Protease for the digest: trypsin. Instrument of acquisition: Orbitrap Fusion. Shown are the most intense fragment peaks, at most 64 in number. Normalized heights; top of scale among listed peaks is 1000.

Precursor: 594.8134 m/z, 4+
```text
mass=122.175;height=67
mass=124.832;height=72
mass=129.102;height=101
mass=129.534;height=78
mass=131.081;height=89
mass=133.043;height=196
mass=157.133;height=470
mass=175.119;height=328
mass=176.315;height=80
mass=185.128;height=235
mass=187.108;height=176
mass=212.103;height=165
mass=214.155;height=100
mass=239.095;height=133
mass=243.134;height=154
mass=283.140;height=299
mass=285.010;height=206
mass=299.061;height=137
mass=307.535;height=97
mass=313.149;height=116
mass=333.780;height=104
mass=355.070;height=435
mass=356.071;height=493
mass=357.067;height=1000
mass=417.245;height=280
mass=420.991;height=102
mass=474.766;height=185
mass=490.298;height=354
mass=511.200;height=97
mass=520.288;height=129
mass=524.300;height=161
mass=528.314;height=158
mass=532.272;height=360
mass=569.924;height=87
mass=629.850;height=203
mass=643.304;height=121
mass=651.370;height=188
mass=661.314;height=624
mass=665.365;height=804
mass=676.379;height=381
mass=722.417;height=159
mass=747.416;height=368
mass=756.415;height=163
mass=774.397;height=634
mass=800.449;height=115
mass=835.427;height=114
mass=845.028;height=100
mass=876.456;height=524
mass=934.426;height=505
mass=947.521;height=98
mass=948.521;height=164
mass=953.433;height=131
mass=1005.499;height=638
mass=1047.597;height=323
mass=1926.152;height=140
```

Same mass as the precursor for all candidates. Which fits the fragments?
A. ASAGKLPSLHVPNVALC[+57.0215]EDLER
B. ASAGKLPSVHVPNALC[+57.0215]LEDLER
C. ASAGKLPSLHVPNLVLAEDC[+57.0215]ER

Which one? B, ASAGKLPSVHVPNALC[+57.0215]LEDLER.

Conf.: near certain, 99%
Assignments: [(131.081, "a2+"), (133.043, "C(cam) immonium"), (157.133, "int AL-CO"), (175.119, "y1+"), (185.128, "int AL"), (187.108, "int SV"), (212.103, "b3-H2O+"), (243.134, "int LE"), (283.140, "int PNA"), (417.245, "y3+"), (474.766, "b10++"), (520.288, "int PSVHV"), (524.300, "b11++"), (528.314, "b6+"), (532.272, "y4+"), (629.850, "b13++"), (643.304, "y5-H2O+"), (661.314, "y5+"), (665.365, "b14++"), (774.397, "y6+"), (934.426, "y7+"), (948.521, "b10+"), (1047.597, "b11+")]